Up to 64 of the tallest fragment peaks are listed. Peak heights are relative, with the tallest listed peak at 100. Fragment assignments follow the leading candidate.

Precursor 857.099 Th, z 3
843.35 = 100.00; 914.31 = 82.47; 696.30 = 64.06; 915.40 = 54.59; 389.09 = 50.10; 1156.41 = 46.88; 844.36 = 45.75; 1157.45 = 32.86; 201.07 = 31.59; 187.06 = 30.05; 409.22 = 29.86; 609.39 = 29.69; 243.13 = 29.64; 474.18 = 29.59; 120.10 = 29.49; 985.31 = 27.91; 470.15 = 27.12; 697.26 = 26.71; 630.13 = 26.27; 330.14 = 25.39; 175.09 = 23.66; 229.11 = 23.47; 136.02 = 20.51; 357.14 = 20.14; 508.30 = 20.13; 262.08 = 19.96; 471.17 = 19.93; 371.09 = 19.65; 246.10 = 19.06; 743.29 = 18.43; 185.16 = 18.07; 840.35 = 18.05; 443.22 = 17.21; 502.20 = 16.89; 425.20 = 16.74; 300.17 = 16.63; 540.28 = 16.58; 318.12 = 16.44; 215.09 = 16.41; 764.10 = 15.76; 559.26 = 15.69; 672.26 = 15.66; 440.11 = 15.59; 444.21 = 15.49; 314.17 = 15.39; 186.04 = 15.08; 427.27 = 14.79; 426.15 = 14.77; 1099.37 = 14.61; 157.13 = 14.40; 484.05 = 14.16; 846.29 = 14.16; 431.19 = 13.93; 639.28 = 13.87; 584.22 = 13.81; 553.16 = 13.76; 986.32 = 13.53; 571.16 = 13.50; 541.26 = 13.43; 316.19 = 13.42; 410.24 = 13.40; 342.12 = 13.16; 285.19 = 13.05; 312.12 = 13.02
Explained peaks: 175.09 is y1, 262.08 is y2, 409.22 is y3, 508.30 is y4, 609.39 is y5, 696.30 is y6, 843.35 is y7, 985.31 is y9, 1099.37 is y10, 1156.41 is y11, 187.06 is b2, 389.09 is b4, 502.20 is b5, 559.26 is b6, 630.13 is b7, 743.29 is b8, 157.13 is y1-H2O, 371.09 is b4-H2O, 840.35 is b9-H2O, 246.10 is a3, 474.18 is a5, 914.31 is y8 or y17²⁺, 120.10 is F immonium, 697.26 is y6+i, 844.36 is y7+i, 986.32 is y9+i, 1157.45 is y11+i
Rank 1: ADSDIGALDLTLDIGNAAFSTVFSR - very strong, 99%
Modifications: none | Elemental formula: C112H177N29O40 | Calculated monoisotopic mass: 2568.2708 Da | Backbone bonds with an ion: 16 of 24 | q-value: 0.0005 | Observed mass: 2568.275 Da | Stretches of unproven order: A1-D2, S3-D4, D9-I14

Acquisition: The origin of the sample is Salmonella phage SPN3US. Recorded for this sample: material: cells; medium: M9CA medium with glucose. Proteolysis was carried out with trypsin. Instrument for these spectra: Orbitrap Fusion Lumos. Fragments were measured at unit resolution, so match them within 0.5 m/z.